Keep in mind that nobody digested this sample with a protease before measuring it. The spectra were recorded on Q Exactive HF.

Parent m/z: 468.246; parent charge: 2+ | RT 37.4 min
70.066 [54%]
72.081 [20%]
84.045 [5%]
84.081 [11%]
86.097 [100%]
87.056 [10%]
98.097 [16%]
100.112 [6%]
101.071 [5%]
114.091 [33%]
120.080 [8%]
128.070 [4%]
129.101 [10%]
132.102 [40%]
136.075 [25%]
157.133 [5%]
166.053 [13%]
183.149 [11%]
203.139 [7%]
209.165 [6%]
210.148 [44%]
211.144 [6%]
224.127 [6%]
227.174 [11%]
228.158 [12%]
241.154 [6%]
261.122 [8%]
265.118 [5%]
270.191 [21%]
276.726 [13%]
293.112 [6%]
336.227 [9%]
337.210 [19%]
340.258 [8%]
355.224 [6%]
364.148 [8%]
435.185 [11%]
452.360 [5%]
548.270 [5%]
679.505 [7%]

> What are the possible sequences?
YEAALNAAL (high, 99%)

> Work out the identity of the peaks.
84.045 [immonium E-H2O], 86.097 [immonium L/I], 87.056 [immonium N], 114.091 [y1-H2O], 132.102 [y1], 136.075 [immonium Y], 203.139 [y2], 265.118 [a2], 293.112 [b2], 364.148 [b3], 435.185 [b4], 548.270 [b5]

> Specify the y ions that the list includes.
y1 and y2.

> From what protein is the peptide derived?
1,4-alpha-glucan-branching enzyme (GBE1, Q04446), residues 14 to 22.